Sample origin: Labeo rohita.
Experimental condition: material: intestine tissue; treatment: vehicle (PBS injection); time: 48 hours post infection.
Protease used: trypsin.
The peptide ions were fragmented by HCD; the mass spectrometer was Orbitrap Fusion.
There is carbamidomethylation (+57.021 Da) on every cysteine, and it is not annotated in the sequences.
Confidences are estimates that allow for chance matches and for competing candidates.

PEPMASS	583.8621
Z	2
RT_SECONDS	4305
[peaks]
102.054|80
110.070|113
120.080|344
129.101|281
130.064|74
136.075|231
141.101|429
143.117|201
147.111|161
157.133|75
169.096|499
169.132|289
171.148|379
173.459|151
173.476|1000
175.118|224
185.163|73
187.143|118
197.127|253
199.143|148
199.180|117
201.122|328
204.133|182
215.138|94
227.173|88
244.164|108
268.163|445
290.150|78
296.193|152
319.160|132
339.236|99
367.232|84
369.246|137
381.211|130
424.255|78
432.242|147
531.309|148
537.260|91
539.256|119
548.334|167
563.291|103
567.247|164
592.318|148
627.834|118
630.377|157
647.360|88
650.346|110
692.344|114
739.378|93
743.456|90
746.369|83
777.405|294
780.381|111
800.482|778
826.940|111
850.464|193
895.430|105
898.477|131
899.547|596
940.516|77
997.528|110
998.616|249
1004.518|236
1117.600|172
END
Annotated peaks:
m/z 129.101: y1-H2O
m/z 141.101: a2
m/z 147.111: y1
m/z 169.096: b2
m/z 204.133: y2
m/z 268.163: b3
m/z 296.193: int PVV
m/z 319.160: y3
m/z 339.236: a4
m/z 367.232: b4
m/z 369.246: int VVGL
m/z 424.255: b5
m/z 432.242: y4
m/z 531.309: y5
m/z 548.334: y11++
m/z 630.377: y6
m/z 743.456: y7
m/z 800.482: y8
m/z 899.547: y9
m/z 998.616: y10
Best candidate: APVVGLVVLDGK
Certainty: 0.99
Alternative assignments: none in contention
Modified residues: none; Intensity explained: 40%; Cleavages seen: 11 of 11; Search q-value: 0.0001
Another precursor seems to contribute: NGFSIIGGEFK (2+), giving y5 537.260, y6 650.346, y8 850.464, y9 997.528